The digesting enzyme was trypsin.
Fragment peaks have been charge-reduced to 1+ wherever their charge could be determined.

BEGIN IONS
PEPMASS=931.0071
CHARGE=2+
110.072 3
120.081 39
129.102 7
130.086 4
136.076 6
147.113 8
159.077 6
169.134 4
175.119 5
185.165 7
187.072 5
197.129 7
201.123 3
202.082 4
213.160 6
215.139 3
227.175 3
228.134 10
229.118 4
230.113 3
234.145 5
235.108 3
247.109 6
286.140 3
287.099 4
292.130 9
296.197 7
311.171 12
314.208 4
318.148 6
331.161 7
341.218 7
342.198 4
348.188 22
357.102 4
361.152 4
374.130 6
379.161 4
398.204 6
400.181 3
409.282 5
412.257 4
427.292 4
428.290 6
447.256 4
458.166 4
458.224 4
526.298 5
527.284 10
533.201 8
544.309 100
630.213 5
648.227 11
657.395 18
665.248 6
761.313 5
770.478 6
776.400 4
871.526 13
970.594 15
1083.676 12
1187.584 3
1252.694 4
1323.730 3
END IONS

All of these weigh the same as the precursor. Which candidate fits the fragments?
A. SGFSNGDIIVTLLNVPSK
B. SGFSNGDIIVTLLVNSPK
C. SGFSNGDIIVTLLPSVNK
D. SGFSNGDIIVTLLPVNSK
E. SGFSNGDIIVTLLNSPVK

D, that is, SGFSNGDIIVTLLPVNSK.

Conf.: 99%
Peak labels:
  544.309 y5
  120.081 F immonium
  348.188 y3
  657.395 y6
  970.594 y9
  871.526 y8
  1083.676 y10
  311.171 int(PVN)
  648.227 b7-NH3
  527.284 y5-NH3
  292.130 b3
  533.201 b6-NH3
  147.113 y1
  296.197 int(IVT-H2O)
  197.129 int(PV)
  129.102 y1-H2O
  331.161 y3-NH3
  185.165 int(IV-CO)
  398.204 int(PVNS)
  665.248 b7
  770.478 y7
  374.130 int(SNGD)
  213.160 int(IV)
  234.145 y2
  526.298 y5-H2O
  761.313 b8-NH3
  202.082 int(SN)
  427.292 int(IIVT)
  314.208 int(IVT)
  130.086 y1-NH3
  361.152 b4-H2O
  379.161 b4
  169.134 int(PV-CO)
  229.118 int(DI)
  447.256 y4
  287.099 int(NGD)
  235.108 int(FS)
  400.181 int(NGDI)
  1187.584 b12-NH3
  227.175 int(II)
  215.139 int(TL)
  201.123 int(VT)
  286.140 int(GDI)